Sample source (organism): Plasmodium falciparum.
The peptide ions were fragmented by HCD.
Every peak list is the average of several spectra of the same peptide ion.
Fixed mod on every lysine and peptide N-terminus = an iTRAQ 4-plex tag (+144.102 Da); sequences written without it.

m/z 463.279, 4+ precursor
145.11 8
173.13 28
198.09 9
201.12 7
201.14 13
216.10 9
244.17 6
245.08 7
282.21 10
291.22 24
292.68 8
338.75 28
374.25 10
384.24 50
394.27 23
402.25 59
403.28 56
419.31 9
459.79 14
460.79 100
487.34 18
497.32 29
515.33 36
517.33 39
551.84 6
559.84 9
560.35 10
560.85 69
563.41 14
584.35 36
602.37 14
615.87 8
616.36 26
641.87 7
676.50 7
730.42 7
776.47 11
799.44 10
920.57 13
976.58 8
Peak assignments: 145.11: whole tag; 173.13: internal SI-CO; 198.09: internal SQ-H2O; 201.12: internal SI; 216.10: internal SQ; 245.08: internal DE; 282.21: y2^2; 291.22: y1; 338.75: y3^2; 374.25: a3; 384.24: b3-H2O; 394.27: y4-H2O^2; 402.25: b3; 403.28: y4^2; 460.79: y5^2; 487.34: a4; 497.32: b4-H2O; 515.33: b4; 517.33: y6^2; 551.84: y7-H2O^2; 560.85: y7^2; 563.41: y2; 584.35: b5-H2O; 602.37: b5; 615.87: y8-H2O^2; 616.36: y8-NH3^2; 676.50: y3; 730.42: b6; 799.44: b7-H2O; 920.57: y5
Putative IDs:
1. LGSISQSIDEIKK | 99%
Modified residues: only the fixed ones
Formula: C73[13C]9H144N19[15N]3O25
Theoretical neutral mass: 1849.0886 Da
Explained intensity: 89%